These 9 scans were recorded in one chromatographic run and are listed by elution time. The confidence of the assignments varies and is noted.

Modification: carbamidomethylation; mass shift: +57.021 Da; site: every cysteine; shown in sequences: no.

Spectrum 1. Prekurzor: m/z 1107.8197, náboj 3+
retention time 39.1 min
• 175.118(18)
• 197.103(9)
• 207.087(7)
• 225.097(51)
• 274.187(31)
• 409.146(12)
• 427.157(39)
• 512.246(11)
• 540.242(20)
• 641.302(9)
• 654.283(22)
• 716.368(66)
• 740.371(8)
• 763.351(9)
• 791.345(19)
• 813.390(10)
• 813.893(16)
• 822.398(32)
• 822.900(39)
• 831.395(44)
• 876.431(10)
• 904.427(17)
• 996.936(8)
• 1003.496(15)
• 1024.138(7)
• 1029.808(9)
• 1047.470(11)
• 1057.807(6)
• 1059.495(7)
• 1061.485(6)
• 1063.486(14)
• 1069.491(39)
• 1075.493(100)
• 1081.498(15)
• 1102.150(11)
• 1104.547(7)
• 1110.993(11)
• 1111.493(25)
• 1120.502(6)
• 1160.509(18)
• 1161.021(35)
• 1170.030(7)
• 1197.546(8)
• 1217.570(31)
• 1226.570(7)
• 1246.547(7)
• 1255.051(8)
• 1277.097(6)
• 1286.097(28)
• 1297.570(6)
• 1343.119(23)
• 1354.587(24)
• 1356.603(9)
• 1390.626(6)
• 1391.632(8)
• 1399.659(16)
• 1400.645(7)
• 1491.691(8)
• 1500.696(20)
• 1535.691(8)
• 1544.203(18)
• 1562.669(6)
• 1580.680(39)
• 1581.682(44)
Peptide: HSSDINHLVTQGRES[Phospho]PEGSYTDDANQEVR
Probability correct: 95%
Modified residues: phosphorylation on S15 | Bond coverage: 16 of 28 | Neutral mass: 3320.437 Da
Fragment annotation: y1 (175.118) | a2 (197.103) | b2-H2O (207.087) | b2 (225.097) | y2 (274.187) | b4-H2O (409.146) | b4 (427.157) | a5 (512.246) | b5 (540.242) | b6 (654.283) | y6 (716.368) | a7 (763.351) | b7 (791.345) | y7-H2O (813.390) | b15-H3PO4++ (822.398) | b15-H3PO4++ isotope (822.900) | y7 (831.395) | a8 (876.431) | b8 (904.427) | b9 (1003.496) | y9 (1047.470) | precursor-NH3+++ (1102.150) | b10 (1104.547) | y20-H3PO4++ (1110.993) | y20-H3PO4++ isotope (1111.493) | y11 (1297.570) | y12 (1354.587) | y14-H2O (1562.669) | y14 (1580.680) | y14 isotope (1581.682)

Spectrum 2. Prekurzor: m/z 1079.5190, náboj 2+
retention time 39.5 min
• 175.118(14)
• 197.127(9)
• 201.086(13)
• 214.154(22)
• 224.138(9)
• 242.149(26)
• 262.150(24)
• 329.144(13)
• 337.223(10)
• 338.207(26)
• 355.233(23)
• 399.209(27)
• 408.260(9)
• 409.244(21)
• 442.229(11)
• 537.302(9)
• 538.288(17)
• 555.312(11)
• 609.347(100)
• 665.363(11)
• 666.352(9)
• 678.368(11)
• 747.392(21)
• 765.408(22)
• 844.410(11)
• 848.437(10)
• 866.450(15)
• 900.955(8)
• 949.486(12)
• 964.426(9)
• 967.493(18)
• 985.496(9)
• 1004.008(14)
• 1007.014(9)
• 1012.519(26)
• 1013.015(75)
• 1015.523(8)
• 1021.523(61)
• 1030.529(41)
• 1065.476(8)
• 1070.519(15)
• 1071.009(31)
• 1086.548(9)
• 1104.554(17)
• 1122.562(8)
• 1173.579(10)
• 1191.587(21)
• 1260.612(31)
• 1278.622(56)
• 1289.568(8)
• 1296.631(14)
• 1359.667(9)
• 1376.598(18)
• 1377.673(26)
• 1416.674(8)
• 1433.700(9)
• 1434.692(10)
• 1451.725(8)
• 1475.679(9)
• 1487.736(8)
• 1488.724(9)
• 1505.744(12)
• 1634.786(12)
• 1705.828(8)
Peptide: QLLAEQVSSHTTSS[Phospho]PLHSR
Probability correct: 98%
Modified residues: phosphorylation on S14 | Bond coverage: 12 of 18 | Neutral mass: 2157.023 Da
Fragment annotation: y1 (175.118) | AE internal (201.086) | a2 (214.154) | b2-H2O (224.138) | b2 (242.149) | y2 (262.150) | AEQ internal (329.144) | b3-H2O (337.223) | b3-NH3 (338.207) | b3 (355.233) | y3 (399.209) | b4-H2O (408.260) | b4-NH3 (409.244) | LAEQ internal (442.229) | b5-H2O (537.302) | b5-NH3 (538.288) | b5 (555.312) | y5 (609.347) | b6-H2O (665.363) | b6-NH3 (666.352) | y6-H3PO4 (678.368) | b7-NH3 (765.408) | y8-H3PO4 (866.450) | y8 (964.426) | y9-H3PO4 (967.493) | precursor-H3PO4++ (1030.529) | y9 (1065.476) | precursor-H2O++ (1070.519) | precursor-NH3++ (1071.009) | y10-H3PO4 (1104.554) | y11-H3PO4 (1191.587) | b12-NH3 (1278.622) | y11 (1289.568) | y12 (1376.598) | y13-H3PO4 (1377.673) | b14-H3PO4 (1451.725) | y13 (1475.679) | y14-H3PO4 (1505.744) | y15-H3PO4 (1634.786) | y16-H3PO4 (1705.828)

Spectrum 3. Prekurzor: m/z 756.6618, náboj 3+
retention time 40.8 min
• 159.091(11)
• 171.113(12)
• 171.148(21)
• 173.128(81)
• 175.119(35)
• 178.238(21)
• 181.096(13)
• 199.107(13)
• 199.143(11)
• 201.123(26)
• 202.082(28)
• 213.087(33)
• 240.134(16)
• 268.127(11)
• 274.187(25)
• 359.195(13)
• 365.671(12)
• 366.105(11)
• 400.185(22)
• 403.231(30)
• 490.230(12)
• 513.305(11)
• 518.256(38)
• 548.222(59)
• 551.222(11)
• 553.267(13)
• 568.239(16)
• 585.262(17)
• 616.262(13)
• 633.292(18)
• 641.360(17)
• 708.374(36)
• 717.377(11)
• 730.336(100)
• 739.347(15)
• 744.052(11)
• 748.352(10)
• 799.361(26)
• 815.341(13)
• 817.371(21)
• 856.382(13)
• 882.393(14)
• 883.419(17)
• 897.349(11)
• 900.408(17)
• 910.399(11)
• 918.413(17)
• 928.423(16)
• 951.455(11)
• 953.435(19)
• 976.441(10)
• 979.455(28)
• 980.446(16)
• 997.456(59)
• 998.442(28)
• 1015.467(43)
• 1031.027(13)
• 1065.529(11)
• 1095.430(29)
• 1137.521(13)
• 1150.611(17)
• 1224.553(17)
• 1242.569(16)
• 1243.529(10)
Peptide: SLSNSNPDISGTPTS[Phospho]PDDEVR
Probability correct: 90%
Modified residues: phosphorylation on S15 | Bond coverage: 11 of 20 | Neutral mass: 2266.964 Da
Fragment annotation: TP-CO internal (171.113) | a2 (173.128) | y1 (175.119) | TP-H2O internal (181.096) | TP internal (199.107) | b2 (201.123) | SN internal (202.082) | PD internal (213.087) | y2 (274.187) | ISGT internal (359.195) | y6++ (365.671) | PTS[Phospho] internal (366.105) | y7-H3PO4++ (400.185) | y3 (403.231) | y4 (518.256) | y9++ (548.222) | b6-H2O (585.262) | y5-NH3 (616.262) | y5 (633.292) | y6 (730.336) | y7-H3PO4 (799.361) | b8 (815.341) | y8-H3PO4 (900.408) | b9 (928.423) | b10-H2O (997.456) | b10-NH3 (998.442) | b10 (1015.467) | y9 (1095.430) | y12-H3PO4 (1242.569)

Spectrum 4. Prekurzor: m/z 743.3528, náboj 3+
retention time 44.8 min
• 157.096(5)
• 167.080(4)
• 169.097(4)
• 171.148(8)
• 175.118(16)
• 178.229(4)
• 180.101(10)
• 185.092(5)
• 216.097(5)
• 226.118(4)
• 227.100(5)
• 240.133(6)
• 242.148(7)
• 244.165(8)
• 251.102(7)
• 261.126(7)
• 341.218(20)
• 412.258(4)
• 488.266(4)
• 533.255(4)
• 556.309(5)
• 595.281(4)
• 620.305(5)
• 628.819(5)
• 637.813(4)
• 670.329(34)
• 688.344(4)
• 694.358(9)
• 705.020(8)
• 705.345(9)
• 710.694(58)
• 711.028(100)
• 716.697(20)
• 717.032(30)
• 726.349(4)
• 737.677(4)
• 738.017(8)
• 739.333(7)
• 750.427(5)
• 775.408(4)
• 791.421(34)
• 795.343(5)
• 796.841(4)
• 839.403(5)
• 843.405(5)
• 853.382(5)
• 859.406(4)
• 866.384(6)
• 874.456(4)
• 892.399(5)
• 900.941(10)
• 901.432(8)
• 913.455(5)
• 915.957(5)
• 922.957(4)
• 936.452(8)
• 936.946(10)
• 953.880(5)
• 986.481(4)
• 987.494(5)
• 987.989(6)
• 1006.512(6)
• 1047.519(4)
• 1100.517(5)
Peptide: LQAMREEQNRT[Phospho]PLMFQR
Probability correct: 99%
Modified residues: phosphorylation on T11 | Bond coverage: 7 of 16 | Neutral mass: 2227.037 Da
Fragment annotation: y1 (175.118) | b2 (242.148) | b10-NH3++ (620.305) | b10++ (628.819) | b11-H3PO4++ (670.329) | y5 (694.358) | precursor-H3PO4+++ (710.694) | precursor-H3PO4+++ isotope (711.028) | precursor-NH3+++ (737.677) | precursor-NH3+++ isotope (738.017) | b13-H3PO4++ (775.408) | y6 (791.421) | y7-H3PO4 (874.456) | b8 (986.481) | b9 (1100.517)

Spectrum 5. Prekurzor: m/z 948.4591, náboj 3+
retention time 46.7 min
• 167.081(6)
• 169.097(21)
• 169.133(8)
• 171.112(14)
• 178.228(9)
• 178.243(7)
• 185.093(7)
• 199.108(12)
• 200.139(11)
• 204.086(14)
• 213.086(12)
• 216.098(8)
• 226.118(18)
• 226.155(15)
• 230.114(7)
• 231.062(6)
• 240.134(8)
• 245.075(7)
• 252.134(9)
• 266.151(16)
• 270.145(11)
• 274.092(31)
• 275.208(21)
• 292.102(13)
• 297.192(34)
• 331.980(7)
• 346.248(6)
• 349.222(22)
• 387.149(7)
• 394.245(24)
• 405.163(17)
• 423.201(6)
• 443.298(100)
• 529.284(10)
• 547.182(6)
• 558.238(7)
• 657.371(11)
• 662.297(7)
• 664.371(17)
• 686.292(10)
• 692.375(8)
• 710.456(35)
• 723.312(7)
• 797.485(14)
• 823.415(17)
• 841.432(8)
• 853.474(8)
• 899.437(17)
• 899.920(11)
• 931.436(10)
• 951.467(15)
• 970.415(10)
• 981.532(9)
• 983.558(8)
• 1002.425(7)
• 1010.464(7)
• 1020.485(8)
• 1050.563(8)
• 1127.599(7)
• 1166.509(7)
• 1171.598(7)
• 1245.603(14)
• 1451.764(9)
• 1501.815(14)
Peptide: KPPAPPS[Phospho]PVQSQS[Phospho]PSTNWSPAVPAKK
Probability correct: 50%
Close rivals: KPPAPPS[Phospho]PVQSQSPS[Phospho]TNWSPAVPAKK [20%]; KPPAPPS[Phospho]PVQSQSPST[Phospho]NWSPAVPAKK [10%]
The site of the modification is ambiguous.
Neutral mass: 2842.355 Da
Fragment annotation (first sequence): b2 (226.155) | PPA internal (266.151) | y2 (275.208) | PAK internal (297.192) | y3 (346.248) | b4 (394.245) | y4 (443.298) | b7-H3PO4 (657.371) | PPS[Phospho]PVQ internal (686.292) | y7 (710.456) | y8 (797.485) | b9 (951.467) | y9 (983.558) | y14-H3PO4 (1451.764)

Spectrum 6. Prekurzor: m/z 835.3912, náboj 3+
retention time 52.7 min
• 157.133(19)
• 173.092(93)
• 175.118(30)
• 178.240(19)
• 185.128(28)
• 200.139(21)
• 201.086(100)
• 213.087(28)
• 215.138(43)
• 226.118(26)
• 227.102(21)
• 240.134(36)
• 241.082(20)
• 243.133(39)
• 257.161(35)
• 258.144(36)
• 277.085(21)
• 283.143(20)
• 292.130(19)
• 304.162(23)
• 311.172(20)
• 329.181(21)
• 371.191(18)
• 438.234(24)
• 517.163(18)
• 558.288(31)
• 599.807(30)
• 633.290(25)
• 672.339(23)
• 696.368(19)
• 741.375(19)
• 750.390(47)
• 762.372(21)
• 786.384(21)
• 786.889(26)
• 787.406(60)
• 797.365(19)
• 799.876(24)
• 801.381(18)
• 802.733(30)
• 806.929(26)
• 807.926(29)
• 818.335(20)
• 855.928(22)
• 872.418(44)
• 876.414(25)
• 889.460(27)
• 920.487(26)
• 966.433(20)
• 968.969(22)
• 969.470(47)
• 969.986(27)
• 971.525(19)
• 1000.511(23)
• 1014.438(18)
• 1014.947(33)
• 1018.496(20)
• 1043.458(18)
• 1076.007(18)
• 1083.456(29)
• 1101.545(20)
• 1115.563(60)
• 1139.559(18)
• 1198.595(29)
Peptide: GIS[Phospho]QTNLITTVT[Phospho]PEKKAEEER
Probability correct: 70%
Close rivals: GISQT[Phospho]NLITTVT[Phospho]PEKKAEEER [30%]
The site of the modification is ambiguous.
Neutral mass: 2503.152 Da
Fragment annotation (first sequence): y1 (175.118) | b3-H3PO4 (240.134) | y2 (304.162) | TNL-H2O internal (311.172) | TNL internal (329.181) | y9++ (558.288) | y10-H3PO4++ (599.807) | y5 (633.290) | b7-H3PO4 (696.368) | y13-H3PO4++ (750.390) | precursor-H3PO4+++ (802.733) | y14-H3PO4++ (806.929) | y14++ (855.928) | b15++ (872.418) | y7 (889.460) | y16-H3PO4++ (920.487) | y16++ (969.470) | y8-H2O (1000.511) | y8 (1018.496) | y9 (1115.563) | y10-H3PO4 (1198.595)

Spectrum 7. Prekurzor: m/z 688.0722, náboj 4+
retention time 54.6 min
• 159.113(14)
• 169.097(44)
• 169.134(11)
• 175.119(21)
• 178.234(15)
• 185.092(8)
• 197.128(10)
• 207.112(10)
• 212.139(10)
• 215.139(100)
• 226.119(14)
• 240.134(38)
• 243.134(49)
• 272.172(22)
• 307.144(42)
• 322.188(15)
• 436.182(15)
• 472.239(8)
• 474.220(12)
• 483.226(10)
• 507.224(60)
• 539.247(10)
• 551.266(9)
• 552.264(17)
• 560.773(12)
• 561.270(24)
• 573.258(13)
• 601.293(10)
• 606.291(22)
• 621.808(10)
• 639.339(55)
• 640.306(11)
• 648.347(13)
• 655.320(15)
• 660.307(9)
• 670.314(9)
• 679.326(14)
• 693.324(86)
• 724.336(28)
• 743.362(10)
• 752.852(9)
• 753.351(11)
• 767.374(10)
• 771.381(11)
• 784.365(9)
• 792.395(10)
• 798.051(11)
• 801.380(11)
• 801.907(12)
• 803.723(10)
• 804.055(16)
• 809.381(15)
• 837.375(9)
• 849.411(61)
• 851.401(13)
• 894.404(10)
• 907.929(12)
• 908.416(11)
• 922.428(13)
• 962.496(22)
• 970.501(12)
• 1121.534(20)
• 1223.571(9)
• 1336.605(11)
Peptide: LEPAASSLS[Phospho]PDHKNMEIGVSVAECK
Probability correct: 70%
Close rivals: LEPAASS[Phospho]LSPDHKNMEIGVSVAECK [15%]; LEPAAS[Phospho]SLSPDHKNMEIGVSVAECK [10%]
The site of the modification is ambiguous.
Neutral mass: 2748.260 Da
Fragment annotation (first sequence): PA internal (169.097) | a2 (215.139) | PAA internal (240.134) | b2 (243.134) | y2 (307.144) | y3 (436.182) | y4 (507.224) | y5 (606.291) | y12-NH3++ (660.307) | y6 (693.324) | y7 (792.395) | y14++ (801.380) | y8 (849.411) | y9 (962.496) | y12 (1336.605)

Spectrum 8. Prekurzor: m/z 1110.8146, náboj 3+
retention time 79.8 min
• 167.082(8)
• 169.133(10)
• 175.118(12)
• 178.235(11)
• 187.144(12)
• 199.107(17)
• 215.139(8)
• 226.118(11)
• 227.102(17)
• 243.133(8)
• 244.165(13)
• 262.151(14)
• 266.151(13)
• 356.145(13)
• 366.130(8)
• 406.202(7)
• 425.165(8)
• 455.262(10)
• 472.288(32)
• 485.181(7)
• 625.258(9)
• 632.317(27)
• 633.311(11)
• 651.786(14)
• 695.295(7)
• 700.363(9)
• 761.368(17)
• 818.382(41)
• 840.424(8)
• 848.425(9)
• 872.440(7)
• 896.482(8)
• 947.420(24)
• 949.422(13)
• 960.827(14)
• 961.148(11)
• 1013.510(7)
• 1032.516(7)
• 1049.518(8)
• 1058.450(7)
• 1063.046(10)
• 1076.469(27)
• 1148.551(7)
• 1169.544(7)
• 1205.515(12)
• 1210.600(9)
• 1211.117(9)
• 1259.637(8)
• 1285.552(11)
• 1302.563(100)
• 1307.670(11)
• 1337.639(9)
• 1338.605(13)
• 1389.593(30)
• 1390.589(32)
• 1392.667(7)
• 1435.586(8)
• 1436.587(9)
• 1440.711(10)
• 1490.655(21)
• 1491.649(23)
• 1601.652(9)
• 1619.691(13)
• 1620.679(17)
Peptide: KIS[Phospho]SESFSSLSSDYLETSPEEEGECPLSR
Probability correct: 40%
Close rivals: KISS[Phospho]ESFSSLSSDYLETSPEEEGECPLSR [25%]; KISSESFSSLS[Phospho]SDYLETSPEEEGECPLSR [10%]; KISSES[Phospho]FSSLSSDYLETSPEEEGECPLSR [10%]
The site of the modification is ambiguous.
Neutral mass: 3329.422 Da
Fragment annotation (first sequence): y1 (175.118) | PE-CO internal (199.107) | LE-CO internal (215.139) | PE internal (227.102) | LE internal (243.133) | y2 (262.151) | PEE internal (356.145) | SDY internal (366.130) | y4-NH3 (455.262) | y4 (472.288) | b5 (625.258) | y5 (632.317) | y11++ (651.786) | y12++ (695.295) | y6 (761.368) | y7 (818.382) | b8-H3PO4 (848.425) | y8 (947.420) | y9-H2O (1058.450) | y9 (1076.469) | y10 (1205.515) | b23++ (1285.552) | y11 (1302.563) | b13-H3PO4 (1337.639) | y12 (1389.593) | y12 isotope (1390.589) | b13 (1435.586) | b13 isotope (1436.587) | y13 (1490.655) | y13 isotope (1491.649) | y28++ (1601.652) | y14 (1619.691)

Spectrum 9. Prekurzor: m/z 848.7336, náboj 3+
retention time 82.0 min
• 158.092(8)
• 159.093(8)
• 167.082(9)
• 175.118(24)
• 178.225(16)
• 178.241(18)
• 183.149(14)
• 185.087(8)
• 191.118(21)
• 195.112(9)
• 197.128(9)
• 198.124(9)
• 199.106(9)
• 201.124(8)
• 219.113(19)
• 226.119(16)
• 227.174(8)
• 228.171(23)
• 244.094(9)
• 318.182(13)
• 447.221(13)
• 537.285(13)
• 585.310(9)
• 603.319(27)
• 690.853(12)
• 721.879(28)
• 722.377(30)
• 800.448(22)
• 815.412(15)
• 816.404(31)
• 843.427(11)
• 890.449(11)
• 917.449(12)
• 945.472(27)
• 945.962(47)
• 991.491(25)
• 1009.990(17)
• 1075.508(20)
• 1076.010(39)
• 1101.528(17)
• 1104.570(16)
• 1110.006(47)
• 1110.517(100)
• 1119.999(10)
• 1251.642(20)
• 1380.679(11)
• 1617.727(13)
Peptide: VKS[Phospho]MEGFQDLLNMRPDQSNVR
Probability correct: 90%
Modified residues: phosphorylation on S3 | Bond coverage: 9 of 20 | Neutral mass: 2543.179 Da
Fragment annotation: y1-NH3 (158.092) | y1 (175.118) | b2 (228.171) | y5-H2O (585.310) | y5 (603.319) | y12++ (721.879) | y12++ isotope (722.377) | y7 (815.412) | b14-H3PO4++ (816.404) | y14++ (843.427) | y16++ (945.472) | y17++ (1009.990) | y18++ (1075.508) | y18++ isotope (1076.010) | y19-H3PO4++ (1110.006) | y19-H3PO4++ isotope (1110.517)

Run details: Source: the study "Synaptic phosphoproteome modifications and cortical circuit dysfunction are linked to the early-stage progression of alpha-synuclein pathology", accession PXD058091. The material is from Mus musculus. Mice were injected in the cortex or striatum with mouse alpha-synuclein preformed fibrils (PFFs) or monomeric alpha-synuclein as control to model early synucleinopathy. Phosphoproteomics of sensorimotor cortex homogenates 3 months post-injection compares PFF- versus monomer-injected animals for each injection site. Cortex homogenized in ammonium bicarbonate with inhibitors, acetone precipitated, reduced/alkylated (iodoethanol), barocycler trypsin digestion, C18 desalting, PolyMAC phosphopeptide enrichment; nanoLC C18 160-min gradient, Orbitrap Fusion Lumos DDA HCD. Sample details: strain: C57; material: sensorimotor cortex homogenate; treatment: alpha-synuclein preformed fibrils; time: 3 months post-injection; extract: phosphopeptide enrichment (PolyMAC). Enzyme: trypsin. Instrument = Orbitrap Fusion Lumos; fragmentation = HCD.